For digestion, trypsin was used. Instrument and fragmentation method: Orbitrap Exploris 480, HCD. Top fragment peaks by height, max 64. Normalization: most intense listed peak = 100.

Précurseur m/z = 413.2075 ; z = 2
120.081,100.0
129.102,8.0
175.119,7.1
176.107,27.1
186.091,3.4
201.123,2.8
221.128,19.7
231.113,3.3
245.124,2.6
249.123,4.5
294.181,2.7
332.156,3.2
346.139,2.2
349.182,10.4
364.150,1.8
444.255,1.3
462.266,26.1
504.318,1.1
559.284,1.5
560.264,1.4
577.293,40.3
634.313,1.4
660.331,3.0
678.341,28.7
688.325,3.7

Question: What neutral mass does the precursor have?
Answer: 824.400 Da, the result of (m/z minus 1.00728) times 2.

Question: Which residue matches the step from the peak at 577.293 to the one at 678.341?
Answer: Here the gap is 101.048, a match for threonine (T) with its residue mass of 101.048.

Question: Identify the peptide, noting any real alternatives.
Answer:
1) FTDLSSR, very strong

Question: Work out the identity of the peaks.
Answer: 175.119 = y1, 349.182 = y3, 462.266 = y4, 577.293 = y5, 678.341 = y6, 249.123 = b2, 364.150 = b3, 245.124 = y2-NH3, 332.156 = y3-NH3, 444.255 = y4-H2O, 559.284 = y5-H2O, 560.264 = y5-NH3, 660.331 = y6-H2O, 231.113 = b2-H2O, 346.139 = b3-H2O, 221.128 = a2, 201.123 = internal LS, 120.081 = immonium F

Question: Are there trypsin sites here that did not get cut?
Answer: Missed cleavages: none.

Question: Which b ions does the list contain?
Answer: b2 and b3.

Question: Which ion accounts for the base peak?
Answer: For m/z 120.081, the assignment is immonium F: the immonium ion of phenylalanine.

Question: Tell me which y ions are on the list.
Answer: y1, y3, y4, y5 and y6.